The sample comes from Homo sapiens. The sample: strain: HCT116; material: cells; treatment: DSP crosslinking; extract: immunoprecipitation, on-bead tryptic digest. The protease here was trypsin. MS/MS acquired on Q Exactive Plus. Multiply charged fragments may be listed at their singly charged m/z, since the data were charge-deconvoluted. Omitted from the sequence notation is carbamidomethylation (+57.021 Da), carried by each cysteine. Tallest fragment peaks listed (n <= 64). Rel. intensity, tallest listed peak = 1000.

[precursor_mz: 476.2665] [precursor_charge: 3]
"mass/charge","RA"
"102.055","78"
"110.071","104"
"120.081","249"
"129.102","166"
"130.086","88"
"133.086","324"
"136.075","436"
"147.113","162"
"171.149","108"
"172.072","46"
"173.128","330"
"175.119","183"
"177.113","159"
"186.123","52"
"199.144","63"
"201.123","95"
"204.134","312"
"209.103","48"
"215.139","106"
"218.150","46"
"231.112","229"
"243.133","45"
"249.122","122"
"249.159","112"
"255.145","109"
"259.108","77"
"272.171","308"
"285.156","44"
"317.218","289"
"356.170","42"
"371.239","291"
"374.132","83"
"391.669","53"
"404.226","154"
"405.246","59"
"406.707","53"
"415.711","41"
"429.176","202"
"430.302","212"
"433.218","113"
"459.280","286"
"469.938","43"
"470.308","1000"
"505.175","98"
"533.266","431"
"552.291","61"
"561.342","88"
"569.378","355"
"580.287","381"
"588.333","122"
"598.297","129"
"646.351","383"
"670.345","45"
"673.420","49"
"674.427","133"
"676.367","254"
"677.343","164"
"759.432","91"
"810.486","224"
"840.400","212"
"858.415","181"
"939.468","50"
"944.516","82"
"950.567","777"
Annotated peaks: y1 at 175.119, y2 at 272.171, y3 at 371.239, y3^2+ at 186.123, y4 at 470.308, y5 at 569.378, b2 at 243.133, b5 at 598.297, b7 at 858.415, y2-17 at 255.145, b4-18 at 433.218, b5-18 at 580.287, b6-18 at 677.343, b7-18 at 840.400, b8-18 at 939.468, a1 at 102.055, a2 at 215.139, int AHF at 356.170, immonium H at 110.071, immonium F at 120.081, immonium Y at 136.075
Peptide: ELAHFPYVVVPR, 99%
Molecular formula: C69H103N17O16; Theoretical neutral mass: 1425.7769 Da; Precursor error: +0.6 ppm; Share of listed intensity explained: 40%; Backbone bonds with an ion: 7 of 11; From protein: Uncharacterized aarF domain-containing protein kinase 5 (ADCK5, Q3MIX3); Protein positions: 291-302; Protein's organism: Homo sapiens; Observed mass: 1425.778 Da